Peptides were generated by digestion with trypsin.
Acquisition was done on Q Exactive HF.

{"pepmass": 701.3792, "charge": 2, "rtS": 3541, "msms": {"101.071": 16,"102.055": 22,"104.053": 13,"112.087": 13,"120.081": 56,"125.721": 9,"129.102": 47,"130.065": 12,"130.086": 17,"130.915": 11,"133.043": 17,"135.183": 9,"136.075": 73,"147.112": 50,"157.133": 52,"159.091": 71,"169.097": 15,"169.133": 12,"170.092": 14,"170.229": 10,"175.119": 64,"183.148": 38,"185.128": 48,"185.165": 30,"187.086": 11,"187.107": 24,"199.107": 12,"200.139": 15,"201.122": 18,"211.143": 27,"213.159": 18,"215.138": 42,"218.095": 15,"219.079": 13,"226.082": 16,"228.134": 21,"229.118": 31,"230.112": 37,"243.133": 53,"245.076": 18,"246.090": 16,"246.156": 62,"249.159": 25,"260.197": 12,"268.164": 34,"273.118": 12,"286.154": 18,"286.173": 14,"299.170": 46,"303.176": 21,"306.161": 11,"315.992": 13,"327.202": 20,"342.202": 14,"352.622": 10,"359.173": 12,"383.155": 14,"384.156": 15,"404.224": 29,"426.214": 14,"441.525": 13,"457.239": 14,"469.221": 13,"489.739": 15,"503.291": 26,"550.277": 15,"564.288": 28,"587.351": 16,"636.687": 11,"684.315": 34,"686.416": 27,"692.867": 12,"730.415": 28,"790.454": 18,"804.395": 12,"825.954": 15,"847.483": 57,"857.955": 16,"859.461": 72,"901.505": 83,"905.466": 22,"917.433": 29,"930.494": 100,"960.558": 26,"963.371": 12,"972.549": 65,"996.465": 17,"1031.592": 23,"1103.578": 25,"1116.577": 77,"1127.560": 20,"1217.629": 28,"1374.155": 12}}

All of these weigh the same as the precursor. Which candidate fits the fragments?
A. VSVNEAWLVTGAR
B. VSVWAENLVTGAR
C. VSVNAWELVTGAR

Best fit: B
A count of matched b and y ions gives 8 for A, 11 for B and 8 for C.

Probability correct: 99%
Ions assigned: 102.055 (imm E); 112.087 (imm R-NH3); 159.091 (imm W); 169.097 (b2-H2O); 175.119 (y1); 187.107 (b2); 230.112 (TGA internal); 246.156 (y2); 268.164 (b3-H2O); 286.154 (y3-NH3); 286.173 (b3); 303.176 (y3); 327.202 (NLV internal); 404.224 (y4); 457.239 (y9-NH3²⁺); 503.291 (y5); 550.277 (y10-NH3²⁺); 692.867 (p-NH3²⁺); 730.415 (y7); 859.461 (y8); 930.494 (y9); 1116.577 (y10)